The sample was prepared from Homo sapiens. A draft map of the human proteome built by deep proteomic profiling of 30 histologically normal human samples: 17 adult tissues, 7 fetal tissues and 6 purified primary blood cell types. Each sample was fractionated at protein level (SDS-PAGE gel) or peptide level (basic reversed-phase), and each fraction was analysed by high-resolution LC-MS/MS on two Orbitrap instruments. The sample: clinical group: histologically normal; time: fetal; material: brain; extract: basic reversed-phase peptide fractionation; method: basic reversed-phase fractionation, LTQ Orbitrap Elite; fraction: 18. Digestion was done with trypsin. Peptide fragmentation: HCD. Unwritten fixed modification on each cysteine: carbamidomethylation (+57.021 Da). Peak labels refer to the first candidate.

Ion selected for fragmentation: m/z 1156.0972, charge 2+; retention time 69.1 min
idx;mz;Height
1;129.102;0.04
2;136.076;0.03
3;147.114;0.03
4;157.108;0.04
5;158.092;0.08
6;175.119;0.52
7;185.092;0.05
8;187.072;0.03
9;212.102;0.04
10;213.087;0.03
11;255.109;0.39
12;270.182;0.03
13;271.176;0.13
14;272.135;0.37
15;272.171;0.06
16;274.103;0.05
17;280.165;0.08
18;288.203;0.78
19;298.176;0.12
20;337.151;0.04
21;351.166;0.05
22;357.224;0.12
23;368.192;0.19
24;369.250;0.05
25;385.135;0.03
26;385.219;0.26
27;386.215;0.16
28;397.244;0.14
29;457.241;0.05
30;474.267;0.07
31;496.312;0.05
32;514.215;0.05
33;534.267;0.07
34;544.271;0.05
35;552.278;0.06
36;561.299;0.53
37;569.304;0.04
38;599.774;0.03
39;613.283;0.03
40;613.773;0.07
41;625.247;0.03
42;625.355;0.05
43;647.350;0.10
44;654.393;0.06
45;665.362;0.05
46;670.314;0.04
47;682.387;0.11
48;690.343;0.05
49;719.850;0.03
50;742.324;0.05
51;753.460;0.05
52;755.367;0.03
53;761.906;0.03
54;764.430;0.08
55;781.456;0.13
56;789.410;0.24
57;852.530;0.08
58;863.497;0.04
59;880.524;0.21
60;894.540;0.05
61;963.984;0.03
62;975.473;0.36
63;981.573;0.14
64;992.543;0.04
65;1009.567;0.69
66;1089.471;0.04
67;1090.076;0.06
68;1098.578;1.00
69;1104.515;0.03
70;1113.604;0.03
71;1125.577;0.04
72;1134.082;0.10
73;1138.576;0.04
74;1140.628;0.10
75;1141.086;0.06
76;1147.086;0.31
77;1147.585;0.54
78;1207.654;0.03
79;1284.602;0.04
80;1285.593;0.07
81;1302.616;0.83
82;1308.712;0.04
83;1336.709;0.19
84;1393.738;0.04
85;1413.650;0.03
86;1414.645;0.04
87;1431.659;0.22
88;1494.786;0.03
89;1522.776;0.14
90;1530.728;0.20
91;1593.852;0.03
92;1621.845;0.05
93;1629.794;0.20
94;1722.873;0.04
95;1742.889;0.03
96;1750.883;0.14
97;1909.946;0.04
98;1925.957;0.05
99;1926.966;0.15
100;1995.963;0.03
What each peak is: 1098.578 [y20²⁺]; 1302.616 [y12]; 288.203 [y2]; 1009.567 [b9]; 1147.585 [p-NH3²⁺]; 561.299 [y5]; 175.119 [y1]; 255.109 [b2-NH3]; 272.135 [b2]; 975.473 [y9]; 1147.086 [p-H2O²⁺]; 385.219 [b3]; 789.410 [y7]; 1431.659 [y13]; 880.524 [b8]; 1629.794 [y15]; 1530.728 [y14]; 1336.709 [b12]; 368.192 [b3-NH3]; 1926.966 [y18]; 1750.883 [b16]; 981.573 [a9]; 1522.776 [b14]; 397.244 [int PSIV]; 271.176 [y2-NH3]; 781.456 [b7]; 357.224 [a3]; 298.176 [int LPS]; 682.387 [b6]; 852.530 [a8]; 280.165 [int LPS-H2O]; 764.430 [b7-NH3]; 158.092 [y1-NH3]; 1285.593 [y12-NH3]; 474.267 [y4]; 552.278 [b5-NH3]; 654.393 [a6]; 665.362 [b6-NH3]; 544.271 [y5-NH3]; 274.103 [int ESG]; 514.215 [int PTEGE]; 625.355 [int PSIVVE]; 753.460 [a7]; 690.343 [y6]; 496.312 [int PSIVV]; 1621.845 [b15]; 457.241 [y4-NH3]; 185.092 [int PS]; 1284.602 [y12-H2O]; 569.304 [b5]; 992.543 [b9-NH3]; 1308.712 [a12]; 157.108 [y1-H2O]; 1909.946 [y18-NH3]; 863.497 [b8-NH3]; 1393.738 [b13]; 1414.645 [y13-NH3]; 187.072 [int EG]; 1742.889 [y16]; 1494.786 [a14]; 1413.650 [y13-H2O]; 613.283 [int PTEGEV]; 963.984 [y18²⁺]; 1104.515 [y10]; 1593.852 [a15]
Plausible peptides:
  DRLPSIVVEPTEGEVESGELR (0.99)
Formula: C98H163N27O37 | Precursor error: +4.1 ppm | Share of listed intensity explained: 86% | Cleavages seen: 17 of 20 | Organism: Homo sapiens